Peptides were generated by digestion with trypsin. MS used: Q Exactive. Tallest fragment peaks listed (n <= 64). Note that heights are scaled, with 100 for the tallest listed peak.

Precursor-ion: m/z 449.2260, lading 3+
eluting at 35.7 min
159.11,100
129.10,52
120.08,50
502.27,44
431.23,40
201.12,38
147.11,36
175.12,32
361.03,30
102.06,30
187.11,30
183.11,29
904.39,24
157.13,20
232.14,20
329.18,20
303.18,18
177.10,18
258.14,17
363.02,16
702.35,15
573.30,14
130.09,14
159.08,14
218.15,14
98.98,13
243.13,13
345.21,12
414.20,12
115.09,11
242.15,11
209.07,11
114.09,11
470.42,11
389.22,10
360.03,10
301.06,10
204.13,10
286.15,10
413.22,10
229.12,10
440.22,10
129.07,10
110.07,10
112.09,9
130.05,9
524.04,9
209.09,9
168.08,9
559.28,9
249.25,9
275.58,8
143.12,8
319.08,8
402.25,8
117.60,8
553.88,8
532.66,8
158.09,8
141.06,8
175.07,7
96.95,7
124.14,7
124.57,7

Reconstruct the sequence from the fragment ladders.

Precursor m/z = 449.2260, charge = 3+, neutral mass = 1344.656 Da.

y series read C-terminus first; origin at water plus a proton (19.018):
y1 175.12: +156.10 = R
y2 232.14: +57.02 = G
y3 303.18: +71.04 = A
y4 431.23: +128.05 = Q
y5 502.27: +71.04 = A
y6 573.30: +71.03 = A
y7 702.35: +129.05 = E
MH+ minus the last y ion: 643.31 = a gap, left open

b ions in order from the N-terminus, measured from a proton (1.007):
b2 187.11: +186.10 = a gap that may be S + V (this step gives no order)
b3 258.14: +71.03 = A
b4 329.18: +71.04 = A

Across the two ladders, b 329.18 to the complement of y 702.35: 315.14 = a gap that may be E + W (this step gives no order)

These singly charged ions give only part of the sequence: [186.10]AA[315.14]EAAQAGR.

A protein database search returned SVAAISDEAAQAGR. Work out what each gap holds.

The gap of 186.10 is SV, calculated 186.100.
The gap of 315.14 is ISD, calculated 315.143.
The peptide's calculated mass is 1344.663 Da.

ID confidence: 0.99
Fragment annotation:
* 159.11 = a2
* 502.27 = y5
* 431.23 = y4
* 175.12 = y1
* 102.06 = immonium E
* 187.11 = b2
* 232.14 = y2
* 329.18 = b4
* 303.18 = y3
* 258.14 = b3
* 702.35 = y7
* 573.30 = y6
* 414.20 = y4-NH3
* 242.15 = int(VAA)
* 286.15 = y3-NH3
* 112.09 = immonium R-NH3
* 158.09 = y1-NH3